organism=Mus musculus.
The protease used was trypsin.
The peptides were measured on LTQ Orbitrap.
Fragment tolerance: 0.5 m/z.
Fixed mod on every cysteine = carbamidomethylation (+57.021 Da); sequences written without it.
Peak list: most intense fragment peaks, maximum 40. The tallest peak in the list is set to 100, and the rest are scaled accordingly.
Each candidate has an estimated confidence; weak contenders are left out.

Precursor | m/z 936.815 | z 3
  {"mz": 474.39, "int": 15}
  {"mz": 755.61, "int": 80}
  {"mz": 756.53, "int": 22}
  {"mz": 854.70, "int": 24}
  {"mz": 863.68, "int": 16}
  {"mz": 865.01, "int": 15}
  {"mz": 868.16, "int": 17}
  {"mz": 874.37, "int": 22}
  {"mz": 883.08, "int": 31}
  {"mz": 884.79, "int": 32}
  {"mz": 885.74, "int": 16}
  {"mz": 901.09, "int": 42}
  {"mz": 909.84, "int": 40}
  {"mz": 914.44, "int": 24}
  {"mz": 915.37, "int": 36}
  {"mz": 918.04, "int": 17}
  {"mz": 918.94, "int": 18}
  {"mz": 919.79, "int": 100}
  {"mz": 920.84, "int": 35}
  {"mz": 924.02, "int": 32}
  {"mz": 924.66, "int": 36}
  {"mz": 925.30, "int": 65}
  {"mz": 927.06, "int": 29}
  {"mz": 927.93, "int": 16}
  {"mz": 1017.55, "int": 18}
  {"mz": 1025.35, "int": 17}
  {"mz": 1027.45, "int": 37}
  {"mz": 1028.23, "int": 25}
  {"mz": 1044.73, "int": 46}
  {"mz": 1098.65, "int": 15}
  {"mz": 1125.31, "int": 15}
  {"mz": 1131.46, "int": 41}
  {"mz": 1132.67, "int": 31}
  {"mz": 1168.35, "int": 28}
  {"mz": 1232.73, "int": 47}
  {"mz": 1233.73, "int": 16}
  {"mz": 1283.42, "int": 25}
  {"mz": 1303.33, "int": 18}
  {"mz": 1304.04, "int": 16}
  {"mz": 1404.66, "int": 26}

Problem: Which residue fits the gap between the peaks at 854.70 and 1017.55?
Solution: Delta = 162.85; match: tyrosine (Y) (residue mass 163.06).

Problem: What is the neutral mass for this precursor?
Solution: Subtract 1.00728 from the m/z and multiply the result by 3: 2807.423 Da.

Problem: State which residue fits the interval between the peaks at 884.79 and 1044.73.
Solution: The gap is 159.94, which matches cysteine (C) with carbamidomethylation, residue mass 160.03.

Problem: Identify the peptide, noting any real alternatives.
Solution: LEKLQLEYCNLTATSCEPLASVLR
Probability correct: 99%
Not ruled out: -

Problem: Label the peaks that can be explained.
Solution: y4 (474.39) | y7 (755.61) | y7 isotope (756.53) | b7 (854.70) | b15++ (883.08) | y8 (884.79) | y8 isotope (885.74) | b8 (1017.55) | b17++ (1027.45) | y9 (1044.73) | y10 (1131.46) | b20++ (1168.35) | y11 (1232.73) | y11 isotope (1233.73) | y13 or b11 (1404.66)

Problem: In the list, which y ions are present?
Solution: y4, y7, y8, y9, y10 and y11.